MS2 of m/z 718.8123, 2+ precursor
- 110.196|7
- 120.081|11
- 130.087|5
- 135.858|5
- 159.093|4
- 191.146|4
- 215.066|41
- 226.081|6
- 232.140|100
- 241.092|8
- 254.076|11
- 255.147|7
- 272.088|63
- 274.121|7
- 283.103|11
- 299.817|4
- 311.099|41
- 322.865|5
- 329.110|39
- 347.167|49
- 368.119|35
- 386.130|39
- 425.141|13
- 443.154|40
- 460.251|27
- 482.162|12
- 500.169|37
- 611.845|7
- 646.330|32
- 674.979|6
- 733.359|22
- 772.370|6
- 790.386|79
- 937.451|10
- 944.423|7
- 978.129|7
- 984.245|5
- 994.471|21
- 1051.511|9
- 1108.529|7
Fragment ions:
- y2 +GR, 232.140
- y3 +D, 347.167
- y4 +L, 460.251
- y5 +W, 646.330
- y6 +S, 733.359
- y7 +G, 790.386
- y8 +F, 937.451
- y9 +G, 994.471
- y11 +GG, 1108.529
- b2 +[Acetyl]-GD, 215.066
- b3 +G, 272.088
- b4 +G, 329.110
- b5 +G, 386.130
- b6 +G, 443.154
- b7 +G, 500.169
- y7-H2O, 772.370
- b3-H2O, 254.076
- b4-H2O, 311.099
- b5-H2O, 368.119
- b6-H2O, 425.141
- b7-H2O, 482.162
- int SW, 274.121
- immonium F, 120.081
- immonium W, 159.093
Matches: {"[Acetyl]-GDGGGGGFGSWLDGR": 0.99}
PTMs: acetylation on the N-terminus | Chemical formula: C61H85N19O22 | Calculated mass: 1435.6117 Da | Share of listed intensity explained: 88% | Backbone bonds with an ion: 12 of 14 | Protein: Coiled-coil domain-containing protein 43 (CCDC43, Q96MW1) | Taxon: Homo sapiens

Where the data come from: Sample from Homo sapiens. The spectra were recorded with HCD fragmentation.